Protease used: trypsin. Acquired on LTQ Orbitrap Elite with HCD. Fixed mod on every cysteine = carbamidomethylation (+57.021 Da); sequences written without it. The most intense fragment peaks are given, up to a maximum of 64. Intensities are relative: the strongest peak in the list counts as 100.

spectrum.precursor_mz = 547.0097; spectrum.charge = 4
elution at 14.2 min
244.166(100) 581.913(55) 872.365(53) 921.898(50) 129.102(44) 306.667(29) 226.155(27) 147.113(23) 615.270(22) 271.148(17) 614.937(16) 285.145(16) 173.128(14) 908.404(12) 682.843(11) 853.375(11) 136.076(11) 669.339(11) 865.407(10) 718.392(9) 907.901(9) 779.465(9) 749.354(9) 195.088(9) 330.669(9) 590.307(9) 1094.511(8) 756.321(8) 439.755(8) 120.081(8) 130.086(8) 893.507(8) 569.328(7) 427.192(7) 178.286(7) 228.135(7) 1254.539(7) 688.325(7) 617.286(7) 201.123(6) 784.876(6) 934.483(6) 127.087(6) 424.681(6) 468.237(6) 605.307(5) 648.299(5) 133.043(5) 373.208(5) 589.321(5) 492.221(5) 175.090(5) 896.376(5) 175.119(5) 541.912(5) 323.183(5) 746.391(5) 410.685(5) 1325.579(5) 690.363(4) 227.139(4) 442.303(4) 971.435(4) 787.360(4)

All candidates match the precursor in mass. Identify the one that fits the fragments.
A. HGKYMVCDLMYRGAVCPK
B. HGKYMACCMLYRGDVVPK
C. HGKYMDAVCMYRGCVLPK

B. Matched b and y ions stand at 7 for A, 17 for B and 7 for C.

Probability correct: 0.99
What each peak is: 147.113 y1 +K, 244.166 y2 +P, 442.303 y4 +VV, 589.321 y10²⁺, 669.339 y11²⁺ +C, 749.354 y12²⁺ +C, 784.876 y13²⁺ +A, 195.088 b2 +HG, 323.183 b3 +K, 617.286 b5 +YM, 688.325 b6 +A, 424.681 b7²⁺ +C, 872.365 b14²⁺, 581.913 b14³⁺, 921.898 b15²⁺ +V, 614.937 b15³⁺, 971.435 b16²⁺ +V, 129.102 y1-H2O, 130.086 y1-NH3, 226.155 y2-H2O, 227.139 y2-NH3, 468.237 b4-H2O, 492.221 YRGD internal, 133.043 imm(C(cam)), 136.076 imm(Y), 615.270 b15³⁺ 13C